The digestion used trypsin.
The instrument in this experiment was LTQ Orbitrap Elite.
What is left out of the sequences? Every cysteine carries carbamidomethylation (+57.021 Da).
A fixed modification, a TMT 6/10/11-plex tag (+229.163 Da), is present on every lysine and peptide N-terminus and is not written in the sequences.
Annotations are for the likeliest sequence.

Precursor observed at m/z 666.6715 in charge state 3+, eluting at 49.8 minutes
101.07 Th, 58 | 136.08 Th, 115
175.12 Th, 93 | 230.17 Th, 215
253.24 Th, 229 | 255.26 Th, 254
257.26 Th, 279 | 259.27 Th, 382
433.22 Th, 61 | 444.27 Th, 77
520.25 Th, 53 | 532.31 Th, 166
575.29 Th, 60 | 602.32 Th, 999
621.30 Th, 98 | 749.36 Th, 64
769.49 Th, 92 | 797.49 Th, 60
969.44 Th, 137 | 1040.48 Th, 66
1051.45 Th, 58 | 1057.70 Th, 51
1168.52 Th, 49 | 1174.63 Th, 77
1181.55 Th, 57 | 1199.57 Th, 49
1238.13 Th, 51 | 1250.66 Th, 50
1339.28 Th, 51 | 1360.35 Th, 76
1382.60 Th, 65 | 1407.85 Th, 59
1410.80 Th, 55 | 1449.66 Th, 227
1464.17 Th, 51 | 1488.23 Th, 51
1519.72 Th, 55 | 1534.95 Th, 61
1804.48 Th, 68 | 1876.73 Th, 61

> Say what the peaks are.
- y1, 175.12
- y4, 433.22
- y5, 520.25
- y6, 621.30
- y7, 749.36
- y9, 969.44
- y10, 1040.48
- y11, 1168.52
- y14, 1449.66
- b2-NH3, 532.31
- imm(Q), 101.07
- imm(Y), 136.08
- whole tag, 230.17

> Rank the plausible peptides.
  YRPPSQAGYQTSGSNR (very strong)

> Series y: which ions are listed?
y1, y4, y5, y6, y7, y9, y10, y11 and y14.

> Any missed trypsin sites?
None were missed.

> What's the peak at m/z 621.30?
The signal at m/z 621.30 corresponds to y6, namely the last 6 residues (TSGSNR), charge 1+.